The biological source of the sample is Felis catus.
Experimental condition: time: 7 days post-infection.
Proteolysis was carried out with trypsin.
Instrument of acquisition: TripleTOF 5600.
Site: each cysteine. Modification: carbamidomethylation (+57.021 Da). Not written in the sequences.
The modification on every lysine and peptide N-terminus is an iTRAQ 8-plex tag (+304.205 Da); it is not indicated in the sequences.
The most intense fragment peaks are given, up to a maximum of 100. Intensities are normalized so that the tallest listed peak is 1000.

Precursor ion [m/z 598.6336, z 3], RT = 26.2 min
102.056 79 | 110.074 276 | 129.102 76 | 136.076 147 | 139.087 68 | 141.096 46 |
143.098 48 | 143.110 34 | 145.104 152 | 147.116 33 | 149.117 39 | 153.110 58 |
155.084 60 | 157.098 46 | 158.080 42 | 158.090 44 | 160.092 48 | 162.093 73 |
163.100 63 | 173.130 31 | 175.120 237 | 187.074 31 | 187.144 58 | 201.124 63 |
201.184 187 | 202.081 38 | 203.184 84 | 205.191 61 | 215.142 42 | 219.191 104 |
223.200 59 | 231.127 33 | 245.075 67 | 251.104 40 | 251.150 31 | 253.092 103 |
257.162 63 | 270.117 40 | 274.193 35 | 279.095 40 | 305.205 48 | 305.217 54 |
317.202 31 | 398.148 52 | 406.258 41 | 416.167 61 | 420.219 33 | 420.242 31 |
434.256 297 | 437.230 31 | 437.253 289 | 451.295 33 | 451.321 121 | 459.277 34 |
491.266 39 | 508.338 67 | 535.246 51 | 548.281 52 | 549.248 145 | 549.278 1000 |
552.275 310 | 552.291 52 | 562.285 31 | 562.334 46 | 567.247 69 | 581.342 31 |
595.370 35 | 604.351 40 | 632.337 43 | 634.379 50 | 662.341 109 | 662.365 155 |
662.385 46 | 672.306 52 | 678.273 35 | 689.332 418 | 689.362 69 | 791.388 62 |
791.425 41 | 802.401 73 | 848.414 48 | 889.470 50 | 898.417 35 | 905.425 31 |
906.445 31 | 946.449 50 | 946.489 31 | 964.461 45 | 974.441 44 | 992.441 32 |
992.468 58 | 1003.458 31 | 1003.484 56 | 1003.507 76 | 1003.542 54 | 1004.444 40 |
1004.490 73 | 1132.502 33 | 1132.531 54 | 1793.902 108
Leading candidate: EDLEGGSLHDYVR [99%]
PTMs: only the fixed ones; Calculated mass: 1792.8898 Da; Precursor mass error: -6.1 ppm; Intensity explained: 50%; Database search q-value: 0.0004; Protein: AIG1-type G domain-containing protein (LOC101094088, A0ABI8AA77); Residues: 217-229; Taxon: Felis catus; Observed mass: 1792.879 Da; Order not fixed by the main ion series: Y11-V12
Ion assignments: immonium H = 110.074 | immonium Y = 136.076 | y1-NH3 = 158.090 | y1 = 175.120 | int. SL = 201.124 | int. GGS = 202.081 | int. LH = 251.150 | int. HD = 253.092 | y2-NH3 = 257.162 | int. DY = 279.095 | a1 = 406.258 | y3-NH3 = 420.219 | b1 = 434.256 | y3 = 437.253 | y4-NH3 = 535.246 | b2 = 549.278 | y4 = 552.275 | a3 = 634.379 | b3 = 662.365 | y5-NH3 = 672.306 | y5 = 689.332 | y6 = 802.401 | b5 = 848.414 | y7 = 889.470 | y8 = 946.489 | b7 = 992.468 | y9 = 1003.484 | y10 = 1132.531